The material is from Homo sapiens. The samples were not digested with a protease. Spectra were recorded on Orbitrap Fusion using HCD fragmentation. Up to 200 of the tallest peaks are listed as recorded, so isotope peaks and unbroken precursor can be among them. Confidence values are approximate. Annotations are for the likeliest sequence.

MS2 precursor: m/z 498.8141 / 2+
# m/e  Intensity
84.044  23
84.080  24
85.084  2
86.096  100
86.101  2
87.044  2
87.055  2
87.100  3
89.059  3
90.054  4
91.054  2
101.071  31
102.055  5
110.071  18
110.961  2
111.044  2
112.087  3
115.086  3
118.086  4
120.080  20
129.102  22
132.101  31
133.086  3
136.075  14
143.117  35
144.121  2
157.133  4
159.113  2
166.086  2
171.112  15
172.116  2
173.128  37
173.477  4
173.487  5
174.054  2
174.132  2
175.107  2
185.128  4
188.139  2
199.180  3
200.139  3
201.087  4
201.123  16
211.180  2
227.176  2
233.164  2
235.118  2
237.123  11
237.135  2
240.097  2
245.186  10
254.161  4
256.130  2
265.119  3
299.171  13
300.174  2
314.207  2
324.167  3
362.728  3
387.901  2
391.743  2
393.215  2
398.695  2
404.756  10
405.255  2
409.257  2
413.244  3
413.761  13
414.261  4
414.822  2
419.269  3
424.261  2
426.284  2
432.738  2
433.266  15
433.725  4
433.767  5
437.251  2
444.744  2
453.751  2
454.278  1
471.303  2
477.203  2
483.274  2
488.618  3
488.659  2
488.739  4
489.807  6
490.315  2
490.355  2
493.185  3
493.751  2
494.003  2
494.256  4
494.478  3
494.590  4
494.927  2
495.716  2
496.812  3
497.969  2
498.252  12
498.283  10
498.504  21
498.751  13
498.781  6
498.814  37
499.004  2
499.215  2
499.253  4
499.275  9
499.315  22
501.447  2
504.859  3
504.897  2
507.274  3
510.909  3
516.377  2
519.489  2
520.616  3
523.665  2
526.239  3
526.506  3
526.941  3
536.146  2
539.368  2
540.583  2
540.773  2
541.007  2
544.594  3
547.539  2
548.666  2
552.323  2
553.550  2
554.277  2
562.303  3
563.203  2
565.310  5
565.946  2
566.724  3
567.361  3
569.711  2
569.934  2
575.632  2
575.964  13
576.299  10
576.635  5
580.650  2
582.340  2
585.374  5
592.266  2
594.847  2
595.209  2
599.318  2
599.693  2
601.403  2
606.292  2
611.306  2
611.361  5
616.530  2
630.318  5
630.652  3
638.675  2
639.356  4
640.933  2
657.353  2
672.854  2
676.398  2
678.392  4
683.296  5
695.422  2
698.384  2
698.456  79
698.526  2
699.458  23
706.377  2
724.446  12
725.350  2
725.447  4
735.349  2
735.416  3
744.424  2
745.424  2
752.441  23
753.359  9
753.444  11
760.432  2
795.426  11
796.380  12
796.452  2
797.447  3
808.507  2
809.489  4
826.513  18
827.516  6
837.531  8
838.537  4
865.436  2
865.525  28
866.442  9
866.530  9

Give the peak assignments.
mz,ion
132.101,y1+
245.186,y2+
601.403,y5+
698.456,y6+
826.513,y7+
413.761,y7++
171.112,b2+
299.171,b3+
552.323,b5+
639.356,b6+
752.441,b7+
865.525,b8+
433.266,b8++
227.176,y2-H2O+
808.507,y7-H2O+
809.489,y7-NH3+
404.756,y7-H2O++
735.416,b7-NH3+
424.261,b8-H2O++
143.117,a2+
611.361,a6+
724.446,a7+
837.531,a8+
489.807,p-H2O++
498.814,p++
173.128,int. SL-CO
201.123,int. SL
254.161,int. PR
314.207,int. SLL
454.278,int. PRSL
567.361,int. PRSLL
84.044,imm Q-NH3
86.096,imm L/I
101.071,imm Q
112.087,imm R-NH3
144.121,a2+ iso1
172.116,b2+ iso1
300.174,b3+ iso1
405.255,y7-H2O++ iso1
414.261,y7++ iso1
433.767,b8++ iso1
699.458,y6+ iso1
725.447,a7+ iso1
753.444,b7+ iso1
827.516,y7+ iso1
838.537,a8+ iso1
866.530,b8+ iso1

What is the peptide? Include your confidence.
GLQPRSLLL
P(correct): 99%